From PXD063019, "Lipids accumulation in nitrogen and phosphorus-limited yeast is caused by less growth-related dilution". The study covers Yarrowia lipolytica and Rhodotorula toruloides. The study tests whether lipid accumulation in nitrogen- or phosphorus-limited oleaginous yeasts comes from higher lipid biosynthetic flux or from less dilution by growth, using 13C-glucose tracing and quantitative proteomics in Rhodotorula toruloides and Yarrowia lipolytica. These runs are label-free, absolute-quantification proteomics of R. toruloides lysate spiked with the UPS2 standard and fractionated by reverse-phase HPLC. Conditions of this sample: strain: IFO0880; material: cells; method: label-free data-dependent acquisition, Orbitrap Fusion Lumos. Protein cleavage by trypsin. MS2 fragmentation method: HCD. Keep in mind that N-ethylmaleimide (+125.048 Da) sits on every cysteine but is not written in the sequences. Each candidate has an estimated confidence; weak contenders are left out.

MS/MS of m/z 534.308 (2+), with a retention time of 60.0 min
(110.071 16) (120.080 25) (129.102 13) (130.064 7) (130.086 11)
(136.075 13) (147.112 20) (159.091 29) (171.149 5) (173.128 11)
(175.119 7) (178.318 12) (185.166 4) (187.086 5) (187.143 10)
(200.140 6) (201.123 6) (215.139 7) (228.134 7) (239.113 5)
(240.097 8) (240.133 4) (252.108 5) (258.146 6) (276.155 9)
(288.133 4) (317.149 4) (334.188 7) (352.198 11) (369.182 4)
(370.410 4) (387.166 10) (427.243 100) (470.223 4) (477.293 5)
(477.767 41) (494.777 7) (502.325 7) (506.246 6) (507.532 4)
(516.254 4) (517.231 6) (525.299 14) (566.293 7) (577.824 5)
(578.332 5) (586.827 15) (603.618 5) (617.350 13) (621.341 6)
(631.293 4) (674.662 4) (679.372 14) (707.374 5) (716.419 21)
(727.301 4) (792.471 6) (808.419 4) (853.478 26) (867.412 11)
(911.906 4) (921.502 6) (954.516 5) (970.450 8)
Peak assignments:
110.071 → H immonium
129.102 → y1-H2O
130.086 → y1-NH3
147.112 → y1
187.143 → a2
215.139 → b2
239.113 → internal TH
258.146 → y2-H2O
276.155 → y2
334.188 → b3-H2O
352.198 → b3
427.243 → y7(2+)
477.767 → y8(2+)
502.325 → y4
525.299 → parent-H2O(2+)
566.293 → b5
617.350 → y5
679.372 → b6
716.419 → y6
853.478 → y7
921.502 → b8
ID: LTHVDLIEK
ID confidence: confident, 99%
Mods: none | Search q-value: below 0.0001 | Stretches of unproven order: none